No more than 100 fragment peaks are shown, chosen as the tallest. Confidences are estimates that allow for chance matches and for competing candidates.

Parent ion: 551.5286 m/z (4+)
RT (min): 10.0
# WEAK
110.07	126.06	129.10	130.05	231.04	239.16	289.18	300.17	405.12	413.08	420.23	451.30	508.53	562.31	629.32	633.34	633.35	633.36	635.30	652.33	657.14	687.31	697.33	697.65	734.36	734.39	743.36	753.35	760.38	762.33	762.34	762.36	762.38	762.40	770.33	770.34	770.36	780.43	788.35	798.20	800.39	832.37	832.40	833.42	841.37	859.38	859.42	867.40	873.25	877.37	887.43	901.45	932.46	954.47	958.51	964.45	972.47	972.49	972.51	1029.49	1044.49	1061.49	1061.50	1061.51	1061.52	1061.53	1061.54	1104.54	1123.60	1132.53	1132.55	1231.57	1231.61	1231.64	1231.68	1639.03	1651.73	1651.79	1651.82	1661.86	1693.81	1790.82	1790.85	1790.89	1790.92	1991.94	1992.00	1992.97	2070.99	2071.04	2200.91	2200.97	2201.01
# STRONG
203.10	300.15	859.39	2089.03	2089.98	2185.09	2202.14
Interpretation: LPSRDSSGTAVAPENRHQPPS
Posterior probability: 0.99
Competing matches: -
Mods: none; Elemental formula: C91H147N31O33; Error: +3.4 ppm; Cleavages seen: 11 of 20; Organism: Homo sapiens
Identified fragments: y2 203.10, y3 300.15, y8 964.45, y9 1061.51, y10 1132.55, y11 1231.61, y19 1992.97, y20 2089.98, y20³⁺ 697.33, b7 743.36, b8 800.39, b9 901.45, b10 972.47, b18³⁺ 635.30, y9-NH3 1044.49, b10-H2O 954.47, internal PENRHQ 762.36, Imm-H 110.07, y20³⁺+i 697.65

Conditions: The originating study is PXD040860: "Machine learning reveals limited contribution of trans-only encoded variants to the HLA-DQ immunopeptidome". Sample: Homo sapiens. Protease digestion: not performed. Spectra from TripleTOF 5600.